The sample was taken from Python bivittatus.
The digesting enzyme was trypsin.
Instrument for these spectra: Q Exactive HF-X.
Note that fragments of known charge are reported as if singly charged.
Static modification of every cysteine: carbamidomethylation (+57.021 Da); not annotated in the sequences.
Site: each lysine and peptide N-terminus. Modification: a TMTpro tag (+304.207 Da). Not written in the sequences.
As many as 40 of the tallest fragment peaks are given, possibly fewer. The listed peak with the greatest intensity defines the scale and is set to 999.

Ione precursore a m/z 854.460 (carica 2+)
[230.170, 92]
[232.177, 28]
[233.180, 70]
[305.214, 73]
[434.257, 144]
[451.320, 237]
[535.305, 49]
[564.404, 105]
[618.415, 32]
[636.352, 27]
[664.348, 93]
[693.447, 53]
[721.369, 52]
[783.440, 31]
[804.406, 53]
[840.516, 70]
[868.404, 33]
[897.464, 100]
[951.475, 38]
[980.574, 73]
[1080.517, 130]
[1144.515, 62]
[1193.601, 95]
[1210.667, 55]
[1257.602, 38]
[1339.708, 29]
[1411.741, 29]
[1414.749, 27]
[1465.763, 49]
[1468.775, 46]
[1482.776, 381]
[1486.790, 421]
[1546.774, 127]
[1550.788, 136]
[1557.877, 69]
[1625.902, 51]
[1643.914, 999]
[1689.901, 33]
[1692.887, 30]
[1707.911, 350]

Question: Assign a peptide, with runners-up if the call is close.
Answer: ETEGM(+15.99)FEIK
Assignment confidence: near certain, 99%

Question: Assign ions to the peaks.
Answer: 451.320 -> y1, 564.404 -> y2, 693.447 -> y3, 840.516 -> y4, 434.257 -> b1, 535.305 -> b2, 664.348 -> b3, 721.369 -> b4, 868.404 -> b5, 1144.515 -> b7, 1257.602 -> b8, 980.574 -> y6-64, 1210.667 -> y8-64, 804.406 -> b5-64, 951.475 -> b6-64, 1080.517 -> b7-64, 1193.601 -> b8-64, 636.352 -> a3, 1707.911 -> precursor, 305.214 -> cleaved tag

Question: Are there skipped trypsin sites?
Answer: There are none.

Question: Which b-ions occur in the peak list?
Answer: b1, b2, b3, b4, b5, b7 and b8.

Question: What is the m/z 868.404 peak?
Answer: The peak at m/z 868.404 belongs to b5, i.e. the first 5 residues (ETEGM), charge 1+.

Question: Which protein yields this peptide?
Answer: Titin (TTN, A0A9F5I8Y1), residues 18179 to 18187.